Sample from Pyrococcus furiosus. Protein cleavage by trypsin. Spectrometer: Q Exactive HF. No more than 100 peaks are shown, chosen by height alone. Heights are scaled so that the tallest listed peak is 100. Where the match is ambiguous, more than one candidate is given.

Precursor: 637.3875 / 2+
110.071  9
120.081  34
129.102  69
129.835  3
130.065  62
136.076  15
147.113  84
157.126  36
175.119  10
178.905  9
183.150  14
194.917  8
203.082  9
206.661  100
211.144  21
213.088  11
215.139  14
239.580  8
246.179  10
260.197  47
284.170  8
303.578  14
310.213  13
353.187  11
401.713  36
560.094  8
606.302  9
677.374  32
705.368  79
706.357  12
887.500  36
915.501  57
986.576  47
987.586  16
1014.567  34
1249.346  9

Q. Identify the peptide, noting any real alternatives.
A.
1) RASAYGVPLVIK (98%)

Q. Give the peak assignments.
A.
- y1-H2O, 129.102
- Y immonium, 136.076
- y1, 147.113
- y2, 260.197
- internal-VPL, 310.213
- b7++, 353.187
- b8++, 401.713
- b6, 606.302
- a7, 677.374
- b7, 705.368
- b9, 915.501
- a10, 986.576
- a10 isotope, 987.586
- b10, 1014.567

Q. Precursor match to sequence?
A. The calculated m/z is 637.3850, so the error is +4.0 ppm.